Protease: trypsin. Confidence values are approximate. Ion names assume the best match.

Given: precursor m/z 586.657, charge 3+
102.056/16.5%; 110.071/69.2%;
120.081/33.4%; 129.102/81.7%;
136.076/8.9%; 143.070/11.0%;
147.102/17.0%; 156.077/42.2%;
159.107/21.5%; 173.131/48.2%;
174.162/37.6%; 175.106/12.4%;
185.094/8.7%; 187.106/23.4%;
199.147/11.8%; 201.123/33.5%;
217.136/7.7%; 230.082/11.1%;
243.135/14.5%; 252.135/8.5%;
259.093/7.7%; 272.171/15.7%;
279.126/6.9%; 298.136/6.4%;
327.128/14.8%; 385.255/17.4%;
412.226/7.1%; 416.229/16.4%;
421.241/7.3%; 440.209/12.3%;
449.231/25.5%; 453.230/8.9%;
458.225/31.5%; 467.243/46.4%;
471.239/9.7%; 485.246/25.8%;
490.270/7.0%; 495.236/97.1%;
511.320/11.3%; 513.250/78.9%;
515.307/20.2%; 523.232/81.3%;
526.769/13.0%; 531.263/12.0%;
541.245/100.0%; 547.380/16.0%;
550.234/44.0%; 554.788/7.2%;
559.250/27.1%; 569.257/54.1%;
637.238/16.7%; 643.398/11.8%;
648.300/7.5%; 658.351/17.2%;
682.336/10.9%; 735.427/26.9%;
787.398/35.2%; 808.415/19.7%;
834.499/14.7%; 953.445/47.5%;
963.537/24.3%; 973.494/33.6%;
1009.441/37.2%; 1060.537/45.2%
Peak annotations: 102.056 E immonium; 110.071 H immonium; 185.094 a2+; 272.171 y2+; 327.128 b3+; 385.255 y3+; 440.209 b4+; 569.257 b5+; 682.336 b6+; 735.427 y6+; 834.499 y7+; 963.537 y8+
Ranked matches:
  PDNLELLEVNVHLPR (prob. 0.95)
Bond coverage: 9 of 14; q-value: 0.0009